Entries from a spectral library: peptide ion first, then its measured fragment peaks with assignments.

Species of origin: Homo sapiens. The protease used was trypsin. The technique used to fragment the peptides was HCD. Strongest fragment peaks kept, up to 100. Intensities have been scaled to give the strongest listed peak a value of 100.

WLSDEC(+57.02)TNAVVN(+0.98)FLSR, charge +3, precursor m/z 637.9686
101.07 13
102.05 15 immonium E
110.07 13
120.08 93 immonium F
127.09 13
128.11 11
129.07 10
129.10 46
130.07 14
130.09 19
132.08 4
133.04 6 immonium C(cam)
136.08 51
141.10 3
143.12 10 int AV-CO
147.11 26
153.07 4
155.08 13
158.09 10 y(1)-NH3
159.09 30 immonium W
169.10 5
170.06 4
171.08 3
171.11 3 int AV
171.15 4 int VV-CO
173.09 3
173.13 4 int LS-CO
175.12 38 y(1)
180.10 17
183.15 11
185.13 4
185.16 22
187.09 5
187.11 6 int VN(+0.98)-CO
187.14 5
197.13 5
199.11 6
199.14 4 int VV
199.18 3
200.14 4
201.09 12
201.12 20 int LS
210.03 4
211.14 10
213.09 3
213.16 28
215.10 4 int VN(+0.98)
215.14 3
216.10 6 int TN
217.13 4
218.15 4
219.11 3
227.10 4
227.17 3
233.17 5 int FL-CO
243.13 5
244.16 5
245.08 3 int DE
245.12 10 y(2)-NH3
249.16 4
255.15 23
258.14 3
261.13 11
261.16 5 int FL
262.15 13 y(2)
263.10 6 int N(+0.98)F
272.18 34 a(2)
274.11 3
283.14 4
294.18 4
298.14 4
300.17 5 b(2)
302.15 23
326.24 13
358.21 5 y(3)-NH3
359.17 11
362.17 4 int VN(+0.98)F
375.23 15 y(3)
392.17 6
421.26 3
447.17 3
473.27 5
485.19 3
492.29 3
502.23 11 b(4)
522.30 73 y(4)
600.88 14
602.86 17
604.85 5
619.31 4
659.76 3
736.40 100 y(6)
778.27 6
791.41 4
835.46 31 y(7)
875.32 3
906.50 11 y(8)
1070.01 3
1131.65 3
1800.64 3
Certainty: firm, 99%